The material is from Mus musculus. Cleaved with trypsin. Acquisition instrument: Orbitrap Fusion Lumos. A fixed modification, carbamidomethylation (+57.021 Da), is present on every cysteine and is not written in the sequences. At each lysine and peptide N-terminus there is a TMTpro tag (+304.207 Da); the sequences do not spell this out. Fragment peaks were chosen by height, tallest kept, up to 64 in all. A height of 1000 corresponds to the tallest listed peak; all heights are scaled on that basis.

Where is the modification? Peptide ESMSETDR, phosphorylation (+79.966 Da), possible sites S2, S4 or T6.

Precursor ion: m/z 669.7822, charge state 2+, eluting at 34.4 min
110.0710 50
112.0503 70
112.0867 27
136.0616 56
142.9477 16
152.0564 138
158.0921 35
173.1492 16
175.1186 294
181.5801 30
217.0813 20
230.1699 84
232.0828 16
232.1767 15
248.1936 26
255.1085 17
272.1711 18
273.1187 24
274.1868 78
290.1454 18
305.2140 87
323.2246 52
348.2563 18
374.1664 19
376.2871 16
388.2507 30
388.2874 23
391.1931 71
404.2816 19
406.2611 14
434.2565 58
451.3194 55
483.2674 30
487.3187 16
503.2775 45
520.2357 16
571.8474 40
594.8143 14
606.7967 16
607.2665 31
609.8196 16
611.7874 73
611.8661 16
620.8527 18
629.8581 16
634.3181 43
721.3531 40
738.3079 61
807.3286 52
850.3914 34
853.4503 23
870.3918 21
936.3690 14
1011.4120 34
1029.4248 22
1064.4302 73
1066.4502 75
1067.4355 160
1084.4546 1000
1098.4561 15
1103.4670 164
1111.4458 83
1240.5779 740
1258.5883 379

S2, not S4, is consistent with y5 at 607.2665 and y6 at 738.3079. Putting the modification on S2 matches y3 at 391.1931, y5 at 607.2665 and y6 at 738.3079; putting it on T6 does not. The modification is assigned to S2: ES[Phospho]MSETDR.

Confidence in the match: very strong, 99%
Matched peaks: 112.0867 (imm(R-NH3)), 158.0921 (y1-NH3), 175.1186 (y1), 273.1187 (y2-NH3), 290.1454 (y2), 305.2140 (cleaved tag), 374.1664 (y3-NH3), 391.1931 (y3), 406.2611 (a1), 434.2565 (b1), 503.2775 (b2-H3PO4), 520.2357 (y4), 607.2665 (y5), 634.3181 (b3-H3PO4), 721.3531 (b4-H3PO4), 738.3079 (y6), 807.3286 (y7-H3PO4), 850.3914 (b5-H3PO4)